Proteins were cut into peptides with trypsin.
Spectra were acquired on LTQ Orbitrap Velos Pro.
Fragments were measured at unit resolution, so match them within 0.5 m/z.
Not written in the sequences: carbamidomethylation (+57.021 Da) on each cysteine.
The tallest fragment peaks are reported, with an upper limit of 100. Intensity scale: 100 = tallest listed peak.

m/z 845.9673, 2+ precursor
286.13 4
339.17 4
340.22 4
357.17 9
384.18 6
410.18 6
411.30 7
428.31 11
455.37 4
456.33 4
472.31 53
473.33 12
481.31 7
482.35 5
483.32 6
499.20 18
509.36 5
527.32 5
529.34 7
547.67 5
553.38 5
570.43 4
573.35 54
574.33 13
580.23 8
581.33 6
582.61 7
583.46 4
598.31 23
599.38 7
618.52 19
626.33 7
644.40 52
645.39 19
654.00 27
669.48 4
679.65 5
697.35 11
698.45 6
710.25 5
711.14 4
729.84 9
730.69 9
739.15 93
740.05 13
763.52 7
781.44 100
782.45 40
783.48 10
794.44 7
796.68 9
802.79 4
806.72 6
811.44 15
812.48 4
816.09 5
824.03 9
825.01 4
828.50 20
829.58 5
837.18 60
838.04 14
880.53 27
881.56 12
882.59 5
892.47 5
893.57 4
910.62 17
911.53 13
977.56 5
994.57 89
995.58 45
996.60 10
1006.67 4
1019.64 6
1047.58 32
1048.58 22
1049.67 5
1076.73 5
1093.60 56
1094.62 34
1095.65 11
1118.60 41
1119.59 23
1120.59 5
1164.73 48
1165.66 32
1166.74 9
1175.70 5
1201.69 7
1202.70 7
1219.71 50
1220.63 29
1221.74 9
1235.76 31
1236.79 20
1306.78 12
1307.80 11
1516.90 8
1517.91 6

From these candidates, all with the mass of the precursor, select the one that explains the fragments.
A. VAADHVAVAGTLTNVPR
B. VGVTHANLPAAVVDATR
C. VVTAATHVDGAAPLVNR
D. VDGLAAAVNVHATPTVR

Which one? D, VDGLAAAVNVHATPTVR.

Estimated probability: 0.99
Fragment ions:
- y4+, 472.31
- y5+, 573.35
- y6+, 644.40
- y7+, 781.44
- y8+, 880.53
- y9+, 994.57
- y10+, 1093.60
- y11+, 1164.73
- y12+, 1235.76
- y12++, 618.52
- y13+, 1306.78
- y13++, 654.00
- y15++, 739.15
- y16++, 796.68
- b5+, 456.33
- b6+, 527.32
- b7+, 598.31
- b8+, 697.35
- b9+, 811.44
- b10+, 910.62
- b11+, 1047.58
- b12+, 1118.60
- b13+, 1219.71
- b16+, 1516.90
- y4-NH3+, 455.37
- y6-H2O+, 626.33
- y7-H2O+, 763.52
- y9-NH3+, 977.56
- b6-H2O+, 509.36
- b7-H2O+, 580.23
- b9-NH3+, 794.44
- b10-H2O+, 892.47
- b13-H2O+, 1201.69
- b13-NH3+, 1202.70
- a5+, 428.31
- a7+, 570.43
- a8+, 669.48
- a11+, 1019.64
- a4+ or y3-H2O+, 357.17
- precursor-H2O++, 837.18
- y4+ M+1, 473.33
- y5+ M+1, 574.33
- b7+ M+1, 599.38
- y6+ M+1, 645.39
- b8+ M+1, 698.45
- y7+ M+1, 782.45
- b9+ M+1, 812.48
- y8+ M+1, 881.56
- y9+ M+1, 995.58
- b11+ M+1, 1048.58
- y10+ M+1, 1094.62
- b12+ M+1, 1119.59
- y11+ M+1, 1165.66
- b13+ M+1, 1220.63
- y12+ M+1, 1236.79
- y13+ M+1, 1307.80
- b16+ M+1, 1517.91